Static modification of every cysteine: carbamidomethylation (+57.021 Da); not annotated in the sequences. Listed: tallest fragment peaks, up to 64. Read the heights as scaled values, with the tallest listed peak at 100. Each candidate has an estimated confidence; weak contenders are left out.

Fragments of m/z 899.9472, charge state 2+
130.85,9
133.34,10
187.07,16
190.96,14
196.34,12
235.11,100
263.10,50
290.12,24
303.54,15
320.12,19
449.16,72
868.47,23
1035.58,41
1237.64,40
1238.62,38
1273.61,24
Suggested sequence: DFGEIAMLNCQLLFK
Confidence: 90%
Monoisotopic mass: 1797.8794 Da
Precursor error: +0.3 ppm
Explained intensity: 67%
Source protein: Polyamine aminopropyltransferase (speE, A0AAE7P6F9)
Stretches of unproven order: D1-F2, A6-M7, L8-K15
Fragment matches:
187.07 → GE internal
235.11 → a2
263.10 → b2
320.12 → b3
449.16 → b4
1035.58 → y8
1237.64 → y10

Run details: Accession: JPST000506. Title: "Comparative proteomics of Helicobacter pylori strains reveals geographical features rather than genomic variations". The sample: organism: Helicobacter pylori. Enzyme: trypsin.